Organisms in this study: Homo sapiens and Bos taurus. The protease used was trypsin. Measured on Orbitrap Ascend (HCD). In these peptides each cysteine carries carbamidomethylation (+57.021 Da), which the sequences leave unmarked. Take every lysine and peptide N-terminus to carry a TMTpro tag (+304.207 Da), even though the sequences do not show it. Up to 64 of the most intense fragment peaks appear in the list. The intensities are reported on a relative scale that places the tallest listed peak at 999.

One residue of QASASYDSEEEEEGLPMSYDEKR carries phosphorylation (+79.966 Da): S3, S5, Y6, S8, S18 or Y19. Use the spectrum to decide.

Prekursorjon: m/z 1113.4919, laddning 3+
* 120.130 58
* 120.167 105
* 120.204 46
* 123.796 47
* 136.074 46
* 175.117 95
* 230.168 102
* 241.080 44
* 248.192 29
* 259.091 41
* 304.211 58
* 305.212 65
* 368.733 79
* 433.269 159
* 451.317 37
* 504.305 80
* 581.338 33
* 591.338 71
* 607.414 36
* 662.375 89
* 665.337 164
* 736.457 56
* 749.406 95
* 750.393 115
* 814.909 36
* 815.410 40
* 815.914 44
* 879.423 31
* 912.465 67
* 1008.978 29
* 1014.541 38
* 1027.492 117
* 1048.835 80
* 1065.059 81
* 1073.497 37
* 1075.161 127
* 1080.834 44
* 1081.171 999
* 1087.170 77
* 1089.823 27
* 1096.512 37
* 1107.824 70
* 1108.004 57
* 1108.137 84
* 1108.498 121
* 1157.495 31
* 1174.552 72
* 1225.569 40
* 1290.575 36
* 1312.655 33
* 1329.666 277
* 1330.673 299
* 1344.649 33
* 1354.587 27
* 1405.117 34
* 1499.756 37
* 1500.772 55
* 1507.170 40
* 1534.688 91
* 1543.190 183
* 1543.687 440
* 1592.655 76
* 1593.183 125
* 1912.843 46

Supporting ion data: b6+ at 912.465 and b7+ at 1027.492. Fit: S8, not Y6. b5+ at 749.406, b6+ at 912.465 and b7+ at 1027.492: consistent with S8, not with S5. When tested against b4+ at 662.375, b5+ at 749.406 and b7+ at 1027.492, the placement at S8 holds and the placement at S3 does not. The site of modification is S8; the peptide is QASASYDS(+79.97)EEEEEGLPMSYDEKR.

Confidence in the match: 0.99
Annotated peaks: 136.074 (immonium Y), 175.117 (y1+), 304.211 (y2++), 305.212 (cleaved tag), 368.733 (y3++), 433.269 (b1+), 504.305 (b2+), 591.338 (b3+), 607.414 (y2+), 662.375 (b4+), 665.337 (y8++), 736.457 (y3+), 749.406 (b5+), 750.393 (y10++), 814.909 (y11++), 815.410 (y11++ 13C), 815.914 (y11++ 13C2), 879.423 (y12++), 912.465 (b6+), 1014.541 (y5+), 1027.492 (b7+), 1080.834 (prec-H3PO4+++), 1096.512 (b8-H3PO4+), 1107.824 (prec-NH3+++), 1312.655 (y8-NH3+), 1329.666 (y8+), 1330.673 (y8+ 13C), 1354.587 (b10-H3PO4+), 1499.756 (y10+), 1500.772 (y10+ 13C)